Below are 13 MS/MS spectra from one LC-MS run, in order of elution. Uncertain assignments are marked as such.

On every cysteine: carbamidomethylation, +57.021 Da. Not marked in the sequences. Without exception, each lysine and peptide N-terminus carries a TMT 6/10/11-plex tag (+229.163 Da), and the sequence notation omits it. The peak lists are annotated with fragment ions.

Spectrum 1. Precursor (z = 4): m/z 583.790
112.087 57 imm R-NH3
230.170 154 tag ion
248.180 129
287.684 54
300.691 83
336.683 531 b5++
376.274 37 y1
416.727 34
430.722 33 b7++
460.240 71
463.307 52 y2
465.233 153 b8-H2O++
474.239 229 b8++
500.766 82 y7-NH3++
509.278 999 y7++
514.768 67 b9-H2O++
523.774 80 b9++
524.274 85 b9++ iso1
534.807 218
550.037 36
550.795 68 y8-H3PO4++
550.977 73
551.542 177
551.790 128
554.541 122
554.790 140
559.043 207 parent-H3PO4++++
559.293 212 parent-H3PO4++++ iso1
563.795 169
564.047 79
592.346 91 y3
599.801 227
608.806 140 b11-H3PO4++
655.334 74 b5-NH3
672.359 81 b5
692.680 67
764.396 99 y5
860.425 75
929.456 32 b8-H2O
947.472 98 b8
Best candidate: RGGGDSTSVST[Phospho]PRGDESK picked at isotope +1, 98%
Protein match: 5'-nucleotidase (CHLRE_03g180600v5, A0A2K3DXR8)
Species: Chlamydomonas reinhardtii
Precursor neutral mass: 2331.131 Da (M+1 peak)

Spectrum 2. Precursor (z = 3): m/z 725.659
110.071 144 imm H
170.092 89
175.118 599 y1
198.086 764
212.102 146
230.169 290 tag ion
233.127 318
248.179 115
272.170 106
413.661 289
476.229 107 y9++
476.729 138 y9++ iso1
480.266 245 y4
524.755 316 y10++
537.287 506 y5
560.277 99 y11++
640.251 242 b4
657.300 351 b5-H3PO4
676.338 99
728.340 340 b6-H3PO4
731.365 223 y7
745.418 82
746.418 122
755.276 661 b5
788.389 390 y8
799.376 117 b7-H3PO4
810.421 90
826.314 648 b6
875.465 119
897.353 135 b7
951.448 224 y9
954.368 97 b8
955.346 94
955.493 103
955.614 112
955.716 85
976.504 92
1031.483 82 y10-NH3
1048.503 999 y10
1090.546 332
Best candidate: S[Phospho]GADDAAGTAPYGGHGPAHR picked at isotope +1, 99%
Protein match: EF-hand domain-containing protein (CHLRE_16g652400v5, A0A2K3CSY2)
Species: Chlamydomonas reinhardtii
Precursor neutral mass: 2173.955 Da (M+1 peak)

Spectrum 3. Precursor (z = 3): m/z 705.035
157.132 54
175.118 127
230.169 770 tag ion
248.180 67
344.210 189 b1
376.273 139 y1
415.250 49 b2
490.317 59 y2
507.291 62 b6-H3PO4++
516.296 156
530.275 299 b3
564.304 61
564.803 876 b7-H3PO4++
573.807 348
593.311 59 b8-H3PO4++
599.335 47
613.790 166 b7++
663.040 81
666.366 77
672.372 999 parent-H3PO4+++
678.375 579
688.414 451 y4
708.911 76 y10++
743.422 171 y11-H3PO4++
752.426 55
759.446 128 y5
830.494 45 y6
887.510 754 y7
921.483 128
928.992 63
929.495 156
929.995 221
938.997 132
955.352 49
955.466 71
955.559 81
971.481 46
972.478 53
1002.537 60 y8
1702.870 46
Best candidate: NADS[Phospho]GKN[Deamidated]GAAPTNK, 90%
Protein match: Uncharacterized protein (CHLRE_14g632350v5, A0A2K3CYS9)
Species: Chlamydomonas reinhardtii
Precursor neutral mass: 2112.083 Da

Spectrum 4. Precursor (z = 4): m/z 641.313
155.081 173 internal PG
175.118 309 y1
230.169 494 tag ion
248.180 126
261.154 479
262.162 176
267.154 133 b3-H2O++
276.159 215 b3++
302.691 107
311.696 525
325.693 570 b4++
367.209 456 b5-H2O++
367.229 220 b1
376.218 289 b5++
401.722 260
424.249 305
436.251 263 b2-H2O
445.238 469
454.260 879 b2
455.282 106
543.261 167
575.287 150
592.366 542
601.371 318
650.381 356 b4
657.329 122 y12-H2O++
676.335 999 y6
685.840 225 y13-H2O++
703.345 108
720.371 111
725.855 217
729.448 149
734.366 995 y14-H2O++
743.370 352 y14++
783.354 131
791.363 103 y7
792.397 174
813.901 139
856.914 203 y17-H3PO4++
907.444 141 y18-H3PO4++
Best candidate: HSPVTS[Phospho]SAPGPLRSSN[Deamidated]GTSQQR picked at isotope +1, 65%
Precursor neutral mass: 2561.223 Da (M+1 peak)

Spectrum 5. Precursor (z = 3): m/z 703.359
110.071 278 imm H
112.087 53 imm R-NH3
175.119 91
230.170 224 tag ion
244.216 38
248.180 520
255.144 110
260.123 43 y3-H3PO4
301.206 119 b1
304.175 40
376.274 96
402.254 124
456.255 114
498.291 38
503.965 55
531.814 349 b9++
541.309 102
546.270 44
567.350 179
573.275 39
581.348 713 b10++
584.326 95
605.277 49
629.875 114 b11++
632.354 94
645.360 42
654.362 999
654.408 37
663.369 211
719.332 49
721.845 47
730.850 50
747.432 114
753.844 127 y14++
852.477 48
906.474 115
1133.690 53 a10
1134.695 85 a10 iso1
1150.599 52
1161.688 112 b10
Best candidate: AGSRPPPVAVPPHQEAS[Phospho]T picked at isotope +1, 75%
Precursor neutral mass: 2107.055 Da (M+1 peak)

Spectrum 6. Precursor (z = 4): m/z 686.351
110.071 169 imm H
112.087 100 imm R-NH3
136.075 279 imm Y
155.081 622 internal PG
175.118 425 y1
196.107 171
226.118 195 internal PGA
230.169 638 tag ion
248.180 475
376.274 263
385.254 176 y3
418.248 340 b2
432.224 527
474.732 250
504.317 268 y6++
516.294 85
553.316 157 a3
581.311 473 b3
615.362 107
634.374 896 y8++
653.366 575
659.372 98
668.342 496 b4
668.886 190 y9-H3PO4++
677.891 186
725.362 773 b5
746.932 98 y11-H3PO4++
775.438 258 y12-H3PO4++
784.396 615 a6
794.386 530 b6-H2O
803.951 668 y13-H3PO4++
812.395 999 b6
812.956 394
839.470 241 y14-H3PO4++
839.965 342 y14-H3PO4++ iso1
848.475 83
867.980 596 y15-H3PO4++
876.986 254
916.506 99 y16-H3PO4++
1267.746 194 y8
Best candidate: TSYSGSPGAGGGVS[Phospho]PYHQKPLR picked at isotope +1, 99%
Protein match: Uncharacterized protein (CHLRE_07g350350v5, A8IU61)
Species: Chlamydomonas reinhardtii
Precursor neutral mass: 2741.375 Da (M+1 peak)

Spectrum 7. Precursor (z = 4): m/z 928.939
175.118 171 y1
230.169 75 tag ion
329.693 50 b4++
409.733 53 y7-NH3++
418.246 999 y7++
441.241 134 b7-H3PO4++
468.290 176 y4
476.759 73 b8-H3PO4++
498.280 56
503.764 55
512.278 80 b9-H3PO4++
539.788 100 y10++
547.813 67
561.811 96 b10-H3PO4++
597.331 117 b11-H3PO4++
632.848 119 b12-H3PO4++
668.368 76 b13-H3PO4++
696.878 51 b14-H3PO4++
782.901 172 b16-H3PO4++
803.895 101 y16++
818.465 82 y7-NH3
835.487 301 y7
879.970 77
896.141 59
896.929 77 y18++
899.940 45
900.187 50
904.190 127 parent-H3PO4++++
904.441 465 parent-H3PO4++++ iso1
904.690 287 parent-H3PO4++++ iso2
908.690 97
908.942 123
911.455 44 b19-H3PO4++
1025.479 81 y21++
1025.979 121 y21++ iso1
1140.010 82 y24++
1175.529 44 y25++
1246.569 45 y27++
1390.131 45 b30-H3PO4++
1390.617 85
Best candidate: QGSRPGS[Phospho]AAVAAAGGDAGEGEGEAAAEGADPNRPPVR picked at isotope +1, 80%; alternatively QGS[Phospho]RPGSAAVAAAGGDAGEGEGEAAAEGADPNRPPVR picked at isotope +1, 5%
Too few site-determining ions to place the modification firmly.
Protein match: WW domain-containing protein (CHLRE_06g278234v5, A0A2K3DP80)
Species: Chlamydomonas reinhardtii
Precursor neutral mass: 3711.727 Da (M+1 peak)

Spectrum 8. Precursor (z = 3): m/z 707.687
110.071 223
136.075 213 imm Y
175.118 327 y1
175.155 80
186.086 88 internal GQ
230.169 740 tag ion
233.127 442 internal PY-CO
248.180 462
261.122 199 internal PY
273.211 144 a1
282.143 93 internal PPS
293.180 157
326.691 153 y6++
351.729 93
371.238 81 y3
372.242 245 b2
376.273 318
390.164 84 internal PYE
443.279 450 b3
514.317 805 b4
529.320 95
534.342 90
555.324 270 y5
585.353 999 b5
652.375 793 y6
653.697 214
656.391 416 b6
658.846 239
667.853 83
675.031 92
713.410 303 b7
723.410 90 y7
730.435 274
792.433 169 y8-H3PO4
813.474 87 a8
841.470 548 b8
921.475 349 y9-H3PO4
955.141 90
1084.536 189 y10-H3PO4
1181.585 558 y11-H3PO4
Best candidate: AAAAAAGQPYES[Phospho]APPSPVR picked at isotope +1, 99%
Protein match: Uncharacterized protein (CHLRE_06g275950v5, A0A2K3DNN1)
Species: Chlamydomonas reinhardtii
Precursor neutral mass: 2120.039 Da (M+1 peak)

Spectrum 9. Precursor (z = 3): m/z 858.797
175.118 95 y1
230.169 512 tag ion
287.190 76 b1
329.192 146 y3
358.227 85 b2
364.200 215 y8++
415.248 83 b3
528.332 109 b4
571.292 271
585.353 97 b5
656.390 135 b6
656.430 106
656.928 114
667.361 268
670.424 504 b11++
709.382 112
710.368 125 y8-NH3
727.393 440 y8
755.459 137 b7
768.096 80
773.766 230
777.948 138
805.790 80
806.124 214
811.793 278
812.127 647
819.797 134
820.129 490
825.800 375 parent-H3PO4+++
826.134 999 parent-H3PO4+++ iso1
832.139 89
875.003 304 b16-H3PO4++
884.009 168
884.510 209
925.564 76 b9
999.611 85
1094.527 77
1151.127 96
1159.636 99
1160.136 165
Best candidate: GAGLGAVGLGKPGS[Phospho]AN[Deamidated]GGAGRPGR picked at isotope +1, 90%
Protein match: Uncharacterized protein (CHLRE_04g217914v5, A0A2K3DTF4)
Species: Chlamydomonas reinhardtii
Precursor neutral mass: 2573.369 Da (M+1 peak)

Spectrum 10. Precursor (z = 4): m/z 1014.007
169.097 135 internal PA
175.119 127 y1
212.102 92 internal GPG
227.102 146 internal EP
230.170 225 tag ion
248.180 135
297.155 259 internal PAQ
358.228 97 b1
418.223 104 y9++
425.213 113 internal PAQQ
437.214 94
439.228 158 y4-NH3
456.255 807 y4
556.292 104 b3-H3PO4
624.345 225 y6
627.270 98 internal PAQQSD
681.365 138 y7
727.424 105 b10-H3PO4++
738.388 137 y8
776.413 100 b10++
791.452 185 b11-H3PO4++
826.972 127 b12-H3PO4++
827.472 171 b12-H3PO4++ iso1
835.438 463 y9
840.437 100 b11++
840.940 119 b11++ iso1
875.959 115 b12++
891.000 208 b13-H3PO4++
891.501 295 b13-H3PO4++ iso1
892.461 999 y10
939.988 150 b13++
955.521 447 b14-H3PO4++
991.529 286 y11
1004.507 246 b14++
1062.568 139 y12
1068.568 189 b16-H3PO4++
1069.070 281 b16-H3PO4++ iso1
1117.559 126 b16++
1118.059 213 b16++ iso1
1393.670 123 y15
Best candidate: QES[Phospho]LKAGGLEQAQEPEPAQQSDEAVGPGGPAPPSR picked at isotope +2, 95%
Protein match: Uncharacterized protein (CHLRE_16g682850v5, A0A2K3CUY1)
Species: Chlamydomonas reinhardtii
Precursor neutral mass: 4051.999 Da (M+2 peak)

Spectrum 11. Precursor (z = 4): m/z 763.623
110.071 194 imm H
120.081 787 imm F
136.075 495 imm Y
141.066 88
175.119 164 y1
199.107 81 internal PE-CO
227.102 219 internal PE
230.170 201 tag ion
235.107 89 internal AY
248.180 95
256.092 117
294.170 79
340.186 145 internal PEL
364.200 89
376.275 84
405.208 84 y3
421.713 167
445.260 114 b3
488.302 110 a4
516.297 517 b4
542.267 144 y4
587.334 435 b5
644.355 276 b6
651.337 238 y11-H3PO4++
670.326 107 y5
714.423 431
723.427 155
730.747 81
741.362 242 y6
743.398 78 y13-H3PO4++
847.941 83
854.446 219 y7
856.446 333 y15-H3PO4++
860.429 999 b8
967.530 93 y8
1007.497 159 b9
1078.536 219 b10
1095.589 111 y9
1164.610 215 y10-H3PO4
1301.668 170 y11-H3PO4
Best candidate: TGGAAGTDFAYPELAHS[Phospho]QILAQHTER picked at isotope +1, 99%
Protein match: PF6 protein (CHLRE_10g434400v5, Q9ATK5)
Species: Chlamydomonas reinhardtii
Precursor neutral mass: 3050.463 Da (M+1 peak)

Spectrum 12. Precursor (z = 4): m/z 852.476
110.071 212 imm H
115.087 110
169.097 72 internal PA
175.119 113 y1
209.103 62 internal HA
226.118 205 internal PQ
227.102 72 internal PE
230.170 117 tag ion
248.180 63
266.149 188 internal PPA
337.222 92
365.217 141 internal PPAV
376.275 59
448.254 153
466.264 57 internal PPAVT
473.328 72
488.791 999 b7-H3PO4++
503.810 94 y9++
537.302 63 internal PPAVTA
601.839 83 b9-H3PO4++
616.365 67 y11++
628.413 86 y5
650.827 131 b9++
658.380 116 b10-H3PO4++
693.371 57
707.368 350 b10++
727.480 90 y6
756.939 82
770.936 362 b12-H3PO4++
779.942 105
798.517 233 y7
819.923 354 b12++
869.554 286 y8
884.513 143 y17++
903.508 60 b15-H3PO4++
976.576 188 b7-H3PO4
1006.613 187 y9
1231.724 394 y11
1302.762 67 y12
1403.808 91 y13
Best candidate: AIERPPT[Phospho]PELPQPPAVTAPQHAAVVLLQR picked at isotope +1, 99%
Precursor neutral mass: 3405.875 Da (M+1 peak)

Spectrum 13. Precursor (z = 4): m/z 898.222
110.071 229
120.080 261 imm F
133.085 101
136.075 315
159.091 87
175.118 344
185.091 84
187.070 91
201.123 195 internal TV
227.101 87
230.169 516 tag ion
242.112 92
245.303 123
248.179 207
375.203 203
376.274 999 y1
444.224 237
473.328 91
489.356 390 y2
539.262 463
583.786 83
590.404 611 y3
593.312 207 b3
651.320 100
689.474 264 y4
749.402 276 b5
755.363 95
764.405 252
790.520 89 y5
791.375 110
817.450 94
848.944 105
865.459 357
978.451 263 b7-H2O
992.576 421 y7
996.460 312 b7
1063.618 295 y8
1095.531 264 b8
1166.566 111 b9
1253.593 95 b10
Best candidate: TFN[Deamidated]GVCSVASATTVTGTTNEALLASDTVTLK picked at isotope +1, 90%
Precursor neutral mass: 3588.859 Da (M+1 peak)

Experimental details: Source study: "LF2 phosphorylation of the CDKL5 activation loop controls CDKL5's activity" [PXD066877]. The sample was sourced from Chlamydomonas reinhardtii. The study asks how the kinase CDKL5 (LF5) is activated by LF2 and how its loss changes cilia in Chlamydomonas. Purified flagella from wild type and lf5 mutant cells, along with CDKL5 mutant and rescued strains, were compared by TMT-labelled proteomics and phosphoproteomics. Each run holds a TMT mix of several strains. Recorded for this sample: method: TMT 6-plex, Q Exactive Plus. The enzyme used for digestion was trypsin. Fragmentation used: HCD.